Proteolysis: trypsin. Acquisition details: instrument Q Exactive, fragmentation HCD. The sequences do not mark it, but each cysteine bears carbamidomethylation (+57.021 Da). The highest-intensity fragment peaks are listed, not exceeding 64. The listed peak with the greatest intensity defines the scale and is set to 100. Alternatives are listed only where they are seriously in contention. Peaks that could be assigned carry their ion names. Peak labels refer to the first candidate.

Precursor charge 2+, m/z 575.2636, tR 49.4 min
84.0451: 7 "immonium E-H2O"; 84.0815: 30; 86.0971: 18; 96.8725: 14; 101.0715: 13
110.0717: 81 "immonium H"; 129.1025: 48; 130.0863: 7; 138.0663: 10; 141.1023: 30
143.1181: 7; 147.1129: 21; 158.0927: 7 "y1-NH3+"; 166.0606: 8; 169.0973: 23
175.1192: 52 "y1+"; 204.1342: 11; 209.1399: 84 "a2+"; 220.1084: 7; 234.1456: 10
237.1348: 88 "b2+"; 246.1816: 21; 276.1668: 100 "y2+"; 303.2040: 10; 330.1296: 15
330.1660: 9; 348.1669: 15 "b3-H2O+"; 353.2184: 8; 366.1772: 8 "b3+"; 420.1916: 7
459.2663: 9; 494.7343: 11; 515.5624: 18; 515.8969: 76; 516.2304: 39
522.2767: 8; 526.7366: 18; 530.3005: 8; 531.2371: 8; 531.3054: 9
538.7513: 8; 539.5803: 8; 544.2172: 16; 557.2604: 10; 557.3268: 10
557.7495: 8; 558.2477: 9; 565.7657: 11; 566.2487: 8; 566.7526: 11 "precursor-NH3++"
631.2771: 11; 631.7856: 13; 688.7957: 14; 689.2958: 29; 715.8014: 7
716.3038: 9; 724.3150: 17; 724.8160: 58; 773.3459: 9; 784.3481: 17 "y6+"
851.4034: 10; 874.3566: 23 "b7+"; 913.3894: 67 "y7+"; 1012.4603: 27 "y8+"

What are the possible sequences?
HVEYETDTR
Conf.: 99%